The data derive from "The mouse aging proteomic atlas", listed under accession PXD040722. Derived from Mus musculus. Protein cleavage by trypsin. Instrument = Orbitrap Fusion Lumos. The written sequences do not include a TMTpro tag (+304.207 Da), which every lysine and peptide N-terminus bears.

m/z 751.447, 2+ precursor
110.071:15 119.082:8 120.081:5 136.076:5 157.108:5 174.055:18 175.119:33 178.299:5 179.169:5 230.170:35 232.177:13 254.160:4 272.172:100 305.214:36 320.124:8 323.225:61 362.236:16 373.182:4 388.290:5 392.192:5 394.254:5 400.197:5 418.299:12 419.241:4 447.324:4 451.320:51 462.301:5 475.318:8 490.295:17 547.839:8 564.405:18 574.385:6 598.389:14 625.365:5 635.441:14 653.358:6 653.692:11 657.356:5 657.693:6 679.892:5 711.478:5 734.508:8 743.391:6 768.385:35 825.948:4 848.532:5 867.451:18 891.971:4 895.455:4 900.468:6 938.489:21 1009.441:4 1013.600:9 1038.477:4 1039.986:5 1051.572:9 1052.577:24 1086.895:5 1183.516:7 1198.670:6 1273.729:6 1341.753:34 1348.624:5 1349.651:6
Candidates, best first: {"GQYDVAIK": "firm, 99%"}
PTMs: only the fixed ones
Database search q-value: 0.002
From protein: Tyrosine-protein kinase BTK (Btk, P35991)
Protein positions: 423-430
Protein's organism: Mus musculus
Observed mass: 1500.879 Da
Residues whose order the peaks leave open: none
Ions assigned: 136.076 [immonium Y] | 305.214 [tag ion] | 362.236 [b_1] | 451.320 [y_1] | 462.301 [a_2] | 490.295 [b_2] | 564.405 [y_2] | 625.365 [a_3] | 635.441 [y_3] | 653.358 [b_3] | 734.508 [y_4] | 768.385 [b_4] | 867.451 [b_5] | 938.489 [b_6] | 1051.572 [b_7]